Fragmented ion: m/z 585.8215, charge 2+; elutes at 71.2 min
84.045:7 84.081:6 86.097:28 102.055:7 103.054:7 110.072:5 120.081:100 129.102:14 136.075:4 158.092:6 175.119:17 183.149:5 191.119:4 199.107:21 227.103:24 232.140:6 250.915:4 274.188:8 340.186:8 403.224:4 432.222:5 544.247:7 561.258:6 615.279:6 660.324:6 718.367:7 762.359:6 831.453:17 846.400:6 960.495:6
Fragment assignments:
- 175.119: y1 +R
- 274.188: y2 +V
- 403.224: y3 +E
- 718.367: y6 +TVD
- 831.453: y7 +L
- 960.495: y8 +E
- 340.186: b3 +LPE
- 158.092: y1-NH3
- 183.149: a2
- 84.045: imm E-H2O
- 86.097: imm L/I
- 102.055: imm E
Match: LPELTVDEVR (high)
Mods: none | Formula: C51H87N13O18 | Theoretical neutral mass: 1169.6292 Da | Mass error: -0.6 ppm | Bonds covered: 6 of 9 | Stretches of unproven order: L1-P2, T5-D7

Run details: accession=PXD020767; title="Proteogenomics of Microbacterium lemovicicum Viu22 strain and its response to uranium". The sample material stems from Microbacterium sp. LEw-1055. Sample conditions: strain: Viu22. The protease here was trypsin. The mass spectrometer was Q Exactive HF.